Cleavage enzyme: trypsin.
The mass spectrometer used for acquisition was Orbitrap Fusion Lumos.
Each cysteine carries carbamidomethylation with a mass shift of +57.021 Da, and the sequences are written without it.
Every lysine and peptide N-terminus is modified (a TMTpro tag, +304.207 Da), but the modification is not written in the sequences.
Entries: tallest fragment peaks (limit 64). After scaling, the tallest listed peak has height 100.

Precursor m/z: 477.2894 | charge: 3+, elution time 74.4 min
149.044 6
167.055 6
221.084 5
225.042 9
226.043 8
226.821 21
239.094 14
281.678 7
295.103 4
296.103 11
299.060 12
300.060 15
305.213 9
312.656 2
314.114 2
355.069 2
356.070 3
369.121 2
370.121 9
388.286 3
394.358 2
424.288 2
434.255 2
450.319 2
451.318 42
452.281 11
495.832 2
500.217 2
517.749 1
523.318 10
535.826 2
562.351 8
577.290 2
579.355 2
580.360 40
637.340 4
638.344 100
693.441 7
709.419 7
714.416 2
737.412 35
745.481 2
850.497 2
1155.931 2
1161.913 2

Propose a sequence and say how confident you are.
1. FADVLEK 99%

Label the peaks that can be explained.
y2-H2O²⁺ at 281.678 | whole tag at 305.213 | a1 at 424.288 | y1 at 451.318 | b1 at 452.281 | b2 at 523.318 | y2-H2O at 562.351 | y2 at 580.360 | b3 at 638.344 | y3 at 693.441 | a4 at 709.419 | b4 at 737.412 | b5 at 850.497